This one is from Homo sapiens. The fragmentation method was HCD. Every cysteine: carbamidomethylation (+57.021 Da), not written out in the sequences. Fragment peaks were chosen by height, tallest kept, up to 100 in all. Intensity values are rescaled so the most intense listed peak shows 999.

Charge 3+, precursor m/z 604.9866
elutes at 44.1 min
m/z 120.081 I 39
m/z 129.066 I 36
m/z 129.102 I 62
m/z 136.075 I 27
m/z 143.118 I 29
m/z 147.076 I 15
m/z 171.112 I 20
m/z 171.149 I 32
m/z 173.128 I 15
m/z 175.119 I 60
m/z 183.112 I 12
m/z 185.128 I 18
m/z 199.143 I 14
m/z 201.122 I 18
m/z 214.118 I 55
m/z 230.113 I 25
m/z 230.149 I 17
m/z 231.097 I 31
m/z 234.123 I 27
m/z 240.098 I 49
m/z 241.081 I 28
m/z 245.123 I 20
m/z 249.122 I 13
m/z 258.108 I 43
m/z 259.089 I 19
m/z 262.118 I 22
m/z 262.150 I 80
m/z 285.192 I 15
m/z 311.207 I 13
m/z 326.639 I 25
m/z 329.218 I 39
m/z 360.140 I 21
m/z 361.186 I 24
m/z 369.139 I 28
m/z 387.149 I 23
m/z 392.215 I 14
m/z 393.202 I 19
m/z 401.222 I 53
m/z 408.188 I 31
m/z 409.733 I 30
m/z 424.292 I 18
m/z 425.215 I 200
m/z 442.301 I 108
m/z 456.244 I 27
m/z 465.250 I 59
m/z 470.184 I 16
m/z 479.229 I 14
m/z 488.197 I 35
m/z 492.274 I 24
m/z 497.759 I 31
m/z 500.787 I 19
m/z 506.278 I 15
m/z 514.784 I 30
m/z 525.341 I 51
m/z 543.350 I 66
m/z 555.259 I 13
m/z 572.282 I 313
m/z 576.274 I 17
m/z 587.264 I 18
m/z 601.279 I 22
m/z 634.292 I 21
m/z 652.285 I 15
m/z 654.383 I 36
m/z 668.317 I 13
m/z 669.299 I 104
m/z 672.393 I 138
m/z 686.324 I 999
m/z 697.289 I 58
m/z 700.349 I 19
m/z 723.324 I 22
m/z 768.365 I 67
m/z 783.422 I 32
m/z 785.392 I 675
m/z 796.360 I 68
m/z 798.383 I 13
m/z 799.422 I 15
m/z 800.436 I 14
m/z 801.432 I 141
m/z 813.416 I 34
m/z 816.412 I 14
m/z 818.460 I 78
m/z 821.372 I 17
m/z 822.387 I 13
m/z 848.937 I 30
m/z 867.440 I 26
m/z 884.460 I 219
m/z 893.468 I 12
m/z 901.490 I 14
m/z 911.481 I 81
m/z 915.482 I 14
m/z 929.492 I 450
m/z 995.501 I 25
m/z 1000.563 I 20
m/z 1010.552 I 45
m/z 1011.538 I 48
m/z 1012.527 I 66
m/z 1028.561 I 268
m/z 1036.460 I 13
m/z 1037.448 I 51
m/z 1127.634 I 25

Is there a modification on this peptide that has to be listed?
No, none to report.

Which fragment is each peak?
120.081 = imm. F | 136.075 = imm. Y | 171.149 = internal-VV-CO | 173.128 = internal-TV-CO | 175.119 = y(1) | 183.112 = internal-TV-H2O | 199.143 = internal-VV | 201.122 = internal-TV | 214.118 = internal-VN | 230.113 = internal-EQ-CO | 230.149 = b(2) | 231.097 = internal-TE | 234.123 = internal-NF-CO | 240.098 = internal-EQ-H2O | 245.123 = y(2)-NH3 | 258.108 = internal-EQ | 262.118 = internal-NF | 262.150 = y(2) | 311.207 = b(3)-H2O | 329.218 = b(3) | 360.140 = internal-TEE | 361.186 = internal-VNF | 369.139 = internal-EEQ-H2O | 387.149 = internal-EEQ | 392.215 = b(7)-H2O(2+) | 393.202 = y(6)(2+) | 401.222 = b(7)(2+) | 408.188 = y(3)-NH3 | 424.292 = b(4)-H2O | 425.215 = y(3) | 442.301 = b(4) | 456.244 = b(8)-H2O(2+) | 465.250 = b(8)(2+) | 488.197 = internal-TEEQ | 497.759 = y(8)-H2O(2+) | 514.784 = b(9)(2+) | 525.341 = b(5)-H2O | 543.350 = b(5) | 555.259 = y(4)-NH3 | 572.282 = y(4) | 654.383 = b(6)-H2O | 668.317 = y(5)-H2O | 669.299 = y(5)-NH3 | 672.393 = b(6) | 686.324 = y(5) | 768.365 = y(6)-NH3 | 783.422 = b(7)-H2O | 785.392 = y(6) | 801.432 = b(7) | 867.440 = y(7)-NH3 | 884.460 = y(7) | 911.481 = b(8)-H2O | 929.492 = b(8) | 995.501 = y(8)-NH3 | 1000.563 = a(9) | 1010.552 = b(9)-H2O | 1011.538 = b(9)-NH3 | 1012.527 = y(8) | 1028.561 = b(9) | 1127.634 = b(10)

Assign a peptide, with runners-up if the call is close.
1. KTVLTEEQVVNFYSR (prob. 99%)